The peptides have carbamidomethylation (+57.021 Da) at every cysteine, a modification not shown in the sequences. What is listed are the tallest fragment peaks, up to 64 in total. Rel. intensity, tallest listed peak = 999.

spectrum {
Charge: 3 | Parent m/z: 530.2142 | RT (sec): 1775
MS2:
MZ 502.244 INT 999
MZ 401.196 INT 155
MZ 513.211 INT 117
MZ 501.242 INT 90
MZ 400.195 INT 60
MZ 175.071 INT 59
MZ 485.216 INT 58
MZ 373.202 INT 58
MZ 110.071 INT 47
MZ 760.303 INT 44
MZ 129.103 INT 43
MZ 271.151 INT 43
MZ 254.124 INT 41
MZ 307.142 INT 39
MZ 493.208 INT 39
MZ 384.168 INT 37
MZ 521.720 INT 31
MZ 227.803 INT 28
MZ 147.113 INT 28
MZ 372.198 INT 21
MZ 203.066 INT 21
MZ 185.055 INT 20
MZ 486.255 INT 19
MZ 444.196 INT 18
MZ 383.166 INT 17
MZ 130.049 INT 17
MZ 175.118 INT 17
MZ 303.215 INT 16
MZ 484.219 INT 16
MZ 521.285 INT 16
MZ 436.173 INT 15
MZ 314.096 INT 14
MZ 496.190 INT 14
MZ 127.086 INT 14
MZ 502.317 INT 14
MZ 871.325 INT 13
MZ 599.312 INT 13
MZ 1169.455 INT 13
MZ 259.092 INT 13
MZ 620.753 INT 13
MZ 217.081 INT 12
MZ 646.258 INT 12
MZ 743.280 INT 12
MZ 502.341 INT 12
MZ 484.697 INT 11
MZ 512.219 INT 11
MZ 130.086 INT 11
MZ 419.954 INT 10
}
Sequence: DSETNGPQNDSHCK
Probability correct: 99%
Alternative assignments: none close
Elemental formula: C60H93N21O28S; Monoisotopic mass: 1587.6220 Da; Precursor mass error: -0.7 ppm; Backbone bonds with an ion: 8 of 13; Protein's organism: Mus musculus; Order taken from the database: D1-S2, E3-N5, P7-Q8, D10-S11
Peak identities: 110.071: Imm-H, 129.103: y1-18, 130.086: y1-17, 147.113: y1, 175.071: a2, 185.055: b2-18, 203.066: b2, 307.142: y2, 314.096: b3-18, 436.173: y7-17^2+, 444.196: y3, 484.697: y8-17^2+, 493.208: y8^2+, 513.211: y9-17^2+, 521.720: y9^2+, 620.753: y11-17^2+, 646.258: y5, 743.280: y6-17, 760.303: y6, 871.325: y7-17

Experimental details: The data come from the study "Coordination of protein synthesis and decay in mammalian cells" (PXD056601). The material is from Mus musculus. Peptides were produced with trypsin as the protease. Instrument used: Orbitrap Exploris 480. Fragmentation used: HCD.